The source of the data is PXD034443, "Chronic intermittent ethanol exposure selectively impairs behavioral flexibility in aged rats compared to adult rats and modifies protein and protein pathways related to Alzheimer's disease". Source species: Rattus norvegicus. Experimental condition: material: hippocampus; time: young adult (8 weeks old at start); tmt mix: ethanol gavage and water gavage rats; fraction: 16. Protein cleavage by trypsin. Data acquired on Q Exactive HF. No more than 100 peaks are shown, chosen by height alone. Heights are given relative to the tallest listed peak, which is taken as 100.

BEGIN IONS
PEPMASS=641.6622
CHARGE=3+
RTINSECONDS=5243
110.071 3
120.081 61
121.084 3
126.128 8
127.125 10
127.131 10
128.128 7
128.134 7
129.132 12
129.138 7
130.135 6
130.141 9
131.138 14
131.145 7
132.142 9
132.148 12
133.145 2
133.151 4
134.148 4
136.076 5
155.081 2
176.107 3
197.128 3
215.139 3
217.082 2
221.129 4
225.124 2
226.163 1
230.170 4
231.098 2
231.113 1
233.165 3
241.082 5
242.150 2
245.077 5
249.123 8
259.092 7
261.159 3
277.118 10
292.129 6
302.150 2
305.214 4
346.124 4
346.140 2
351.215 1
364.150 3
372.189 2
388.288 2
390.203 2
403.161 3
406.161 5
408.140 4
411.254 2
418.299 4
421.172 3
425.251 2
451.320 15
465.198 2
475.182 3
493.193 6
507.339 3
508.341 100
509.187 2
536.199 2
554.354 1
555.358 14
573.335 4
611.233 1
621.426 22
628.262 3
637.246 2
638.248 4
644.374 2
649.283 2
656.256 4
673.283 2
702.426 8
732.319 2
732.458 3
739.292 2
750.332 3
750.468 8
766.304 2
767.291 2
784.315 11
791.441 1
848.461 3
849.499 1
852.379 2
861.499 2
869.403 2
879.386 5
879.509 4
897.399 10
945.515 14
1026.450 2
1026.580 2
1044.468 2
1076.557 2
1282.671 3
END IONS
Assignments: 451.32 y1 +K(tmtpro), 226.16 y1^2+, 508.34 y2 +G, 621.43 y3 +L, 750.47 y4 +E, 879.51 y5 +E, 1026.58 y6 +F, 249.12 b2 +FT, 364.15 b3 +D, 493.19 b4 +E, 656.26 b5 +Y, 784.32 b6 +Q, 897.40 b7 +L, 1044.47 b8 +F, 732.46 y4-H2O, 861.50 y5-H2O, 231.11 b2-H2O, 346.14 b3-H2O, 475.18 b4-H2O, 638.25 b5-H2O, 766.30 b6-H2O, 767.29 b6-NH3, 879.39 b7-H2O, 1026.45 b8-H2O, 221.13 a2, 465.20 a4, 628.26 a5, 869.40 a7, 217.08 TD internal, 231.10 EE-CO internal, 233.17 LF-CO internal, 241.08 EE-H2O internal, 242.15 QL internal, 245.08 DE internal, 259.09 EE internal, 261.16 LF internal, 277.12 FE internal, 292.13 YQ internal, 346.12 TDE internal, 372.19 LFE-H2O internal, 390.20 LFE internal, 403.16 EYQ-H2O internal, 406.16 FEE internal, 408.14 DEY internal, 421.17 EYQ internal, 509.19 TDEY internal, 536.20 DEYQ internal, 120.08 immonium F, 136.08 immonium Y, 305.21 intact tag, 126.13 reporter ion, 127.13 reporter ion, 127.13 reporter ion, 128.13 reporter ion, 128.13 reporter ion, 129.13 reporter ion, 129.14 reporter ion, 130.14 reporter ion, 130.14 reporter ion, 131.14 reporter ion, 131.15 reporter ion, 132.14 reporter ion, 132.15 reporter ion, 133.15 reporter ion, 133.15 reporter ion, 134.15 reporter ion, 121.08 immonium F M+1
Peptide: FTDEYQLFEELGK(tmtpro) - 99%
Elemental formula: C83[13C]7H132N16[15N]2O28; Mass error: +0.7 ppm; Explained intensity: 83%; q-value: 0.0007